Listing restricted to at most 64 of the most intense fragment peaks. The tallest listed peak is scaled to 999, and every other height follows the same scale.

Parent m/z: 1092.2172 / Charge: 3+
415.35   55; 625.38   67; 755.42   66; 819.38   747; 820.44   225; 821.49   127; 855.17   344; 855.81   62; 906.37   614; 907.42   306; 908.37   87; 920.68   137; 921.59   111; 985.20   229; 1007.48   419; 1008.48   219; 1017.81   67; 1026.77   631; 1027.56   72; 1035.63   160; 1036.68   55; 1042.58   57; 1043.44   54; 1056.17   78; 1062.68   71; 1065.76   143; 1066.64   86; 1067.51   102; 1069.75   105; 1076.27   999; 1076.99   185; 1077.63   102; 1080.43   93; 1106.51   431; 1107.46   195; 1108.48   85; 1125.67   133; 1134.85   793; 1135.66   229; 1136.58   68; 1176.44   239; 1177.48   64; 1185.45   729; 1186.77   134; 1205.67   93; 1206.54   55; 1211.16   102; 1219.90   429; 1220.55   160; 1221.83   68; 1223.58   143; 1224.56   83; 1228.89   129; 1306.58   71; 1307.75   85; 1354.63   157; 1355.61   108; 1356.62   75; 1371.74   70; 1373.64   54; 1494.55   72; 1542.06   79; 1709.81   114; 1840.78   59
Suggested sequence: [TMT6plex]-GQPLC[Nethylmaleimide]VLSAMK[Biotin]METVVTSPM[Oxidation]EGTIR (75%) / [TMT6plex]-GQPLC[Nethylmaleimide]VLSAMK[Biotin]METVVTSP[Oxidation]MEGTIR (10%)
The fragments leave the site open.
Precursor neutral mass: 3273.630 Da
Peak annotations (top candidate):
  819.38 y7
  906.37 y8 +S
  1007.48 y9 +T
  1106.51 y10 +V
  1205.67 y11 +V
  1306.58 y12 +T
  1026.77 y16^2
  415.35 b2 +[TMT6plex]-GQ
  625.38 b4 +PL
  1223.58 b9
  1354.63 b10 +M
  855.17 b11^2 +K[Biotin]
  920.68 b12^2 +M
  985.20 b13^2 +E
  1035.63 b14^2 +T
  1134.85 b16^2 +VV
  1185.45 b17^2 +T
  1228.89 b18^2 +S
  1076.27 b15-18^2
  1125.67 b16-18^2
  820.44 y7 iso1
  907.42 y8 iso1
  1008.48 y9 iso1
  1107.46 y10 iso1
  1224.56 b9 iso1
  1355.61 b10 iso1

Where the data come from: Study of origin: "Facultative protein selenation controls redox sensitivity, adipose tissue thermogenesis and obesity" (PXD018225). The sample comes from Mus musculus. The proteins had been digested by trypsin. The mass spectrometer used was LTQ Orbitrap Velos, with CID as the fragmentation method. The fragment scans are low resolution (about ±0.5 m/z).